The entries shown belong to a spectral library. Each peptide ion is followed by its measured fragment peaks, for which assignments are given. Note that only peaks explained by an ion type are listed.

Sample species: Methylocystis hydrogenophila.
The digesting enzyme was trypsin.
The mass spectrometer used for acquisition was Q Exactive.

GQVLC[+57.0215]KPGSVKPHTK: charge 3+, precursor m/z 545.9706
129.102 → 381 [y1-H2O]
133.043 → 93 [imm C(cam)]
145.061 → 71 [int. GS]
147.113 → 79 [y1]
169.061 → 332 [b2-NH3]
186.087 → 999 [b2]
248.161 → 78 [y2]
274.122 → 211 [int. LC[+57.0215]]
285.156 → 237 [b3]
289.133 → 269 [int. C[+57.0215]K]
373.190 → 71 [int. VLC[+57.0215]]
475.775 → 156 [y9++]
482.272 → 270 [y4]
539.822 → 165 [y10++]
611.326 → 64 [y11-NH3++]
619.838 → 257 [y11++]
667.375 → 73 [y12-H2O++]
676.379 → 374 [y12++]
725.914 → 429 [y13++]
932.532 → 99 [y9-H2O]
950.542 → 719 [y9]
Conf.: 0.99

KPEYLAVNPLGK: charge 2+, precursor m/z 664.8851
101.108 → 207 [a1]
129.102 → 999 [y1-H2O]
130.086 → 148 [y1-NH3]
147.113 → 336 [y1]
186.124 → 152 [y2-H2O]
204.134 → 897 [y2]
226.155 → 428 [b2]
227.103 → 329 [int. PE]
337.187 → 208 [b3-H2O]
390.166 → 258 [int. PEY]
414.271 → 766 [y4]
458.250 → 187 [b8++]
528.315 → 320 [y5]
600.836 → 317 [y11++]
627.383 → 197 [y6]
655.878 → 478 [prec-H2O++]
656.375 → 548 [prec-NH3++]
698.420 → 418 [y7]
702.383 → 208 [b6]
801.450 → 318 [b7]
811.505 → 301 [y8]
898.468 → 148 [b8-NH3]
915.491 → 953 [b8]
1103.604 → 379 [y10]
1125.627 → 202 [b10]
1200.663 → 675 [y11]
Conf.: 0.90